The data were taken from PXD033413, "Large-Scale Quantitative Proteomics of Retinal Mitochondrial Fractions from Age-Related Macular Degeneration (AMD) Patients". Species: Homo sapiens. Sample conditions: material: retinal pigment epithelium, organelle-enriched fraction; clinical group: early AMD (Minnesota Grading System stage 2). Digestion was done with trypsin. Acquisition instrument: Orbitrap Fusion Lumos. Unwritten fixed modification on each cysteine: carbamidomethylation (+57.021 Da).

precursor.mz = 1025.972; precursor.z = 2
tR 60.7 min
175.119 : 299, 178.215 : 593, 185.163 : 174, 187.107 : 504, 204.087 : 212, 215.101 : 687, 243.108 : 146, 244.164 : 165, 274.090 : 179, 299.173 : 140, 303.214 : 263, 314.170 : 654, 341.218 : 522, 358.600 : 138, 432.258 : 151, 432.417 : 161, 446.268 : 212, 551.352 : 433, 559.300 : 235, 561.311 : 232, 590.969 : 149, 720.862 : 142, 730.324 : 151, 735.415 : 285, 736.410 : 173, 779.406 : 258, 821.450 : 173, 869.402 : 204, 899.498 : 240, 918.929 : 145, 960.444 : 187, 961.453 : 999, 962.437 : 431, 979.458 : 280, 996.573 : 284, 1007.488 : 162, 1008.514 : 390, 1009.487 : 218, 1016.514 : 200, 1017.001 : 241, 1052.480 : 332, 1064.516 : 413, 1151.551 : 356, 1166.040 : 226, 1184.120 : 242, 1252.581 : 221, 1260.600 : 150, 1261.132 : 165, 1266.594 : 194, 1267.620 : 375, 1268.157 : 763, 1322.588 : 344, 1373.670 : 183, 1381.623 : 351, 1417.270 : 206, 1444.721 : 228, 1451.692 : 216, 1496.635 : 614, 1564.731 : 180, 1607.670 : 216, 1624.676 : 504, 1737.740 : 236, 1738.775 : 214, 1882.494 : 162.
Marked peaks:
* 175.119 = y1 +R
* 303.214 = y2 +K
* 432.258 = y3 +E
* 1052.480 = y8
* 1151.551 = y9 +V
* 1266.594 = y10 +D
* 1381.623 = y11 +D
* 1496.635 = y12 +D
* 1624.676 = y13 +Q
* 869.402 = y14^2 +I
* 918.929 = y15^2 +V
* 215.101 = b2 +DV
* 314.170 = b3 +V
* 1607.670 = y13-17
* 187.107 = a2
* 341.218 = internal VIQ
Assignment: DVVIQDDDVECTMVEKR 0.99
Modified residues: only the fixed ones
Formula: C83H139N23O33S2
Calculated monoisotopic mass: 2049.9347 Da
Matched intensity: 32%
Backbone bonds with an ion: 11 of 16
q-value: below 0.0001
Residues whose order the peaks leave open: D1-V2, E10-V14